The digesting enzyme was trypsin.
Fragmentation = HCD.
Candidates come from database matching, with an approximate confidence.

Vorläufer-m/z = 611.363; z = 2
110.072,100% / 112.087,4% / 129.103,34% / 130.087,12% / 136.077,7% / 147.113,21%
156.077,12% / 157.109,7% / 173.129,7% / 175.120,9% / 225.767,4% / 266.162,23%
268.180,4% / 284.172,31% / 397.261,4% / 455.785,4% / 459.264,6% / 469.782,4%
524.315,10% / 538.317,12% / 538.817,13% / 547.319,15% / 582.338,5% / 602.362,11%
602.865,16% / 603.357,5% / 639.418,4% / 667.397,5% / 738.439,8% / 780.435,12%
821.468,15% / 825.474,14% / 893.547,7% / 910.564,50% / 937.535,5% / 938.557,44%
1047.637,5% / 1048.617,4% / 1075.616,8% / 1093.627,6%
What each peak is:
immonium H: 110.07
a8: 910.56
b8: 938.56
y1-H2O: 129.10
y2: 284.17
y2-H2O: 266.16
y1: 147.11
precursor-H2O²⁺ 13C: 602.87
b7: 825.47
b9²⁺ 13C: 538.82
y1-NH3: 130.09
b9²⁺: 538.32
precursor-H2O²⁺: 602.36
y9-H2O²⁺: 524.32
b6: 738.44
b9: 1075.62
y8: 937.54
b5: 667.40
y3: 397.26
immonium R-NH3: 112.09
b2-NH3: 268.18
b8²⁺: 469.78
Assignment: RKPWVASLHK
Match probability: 99%
Modifications: none | Calculated monoisotopic mass: 1220.7142 Da | Backbone bonds with an ion: 6 of 9 | Observed mass: 1220.711 Da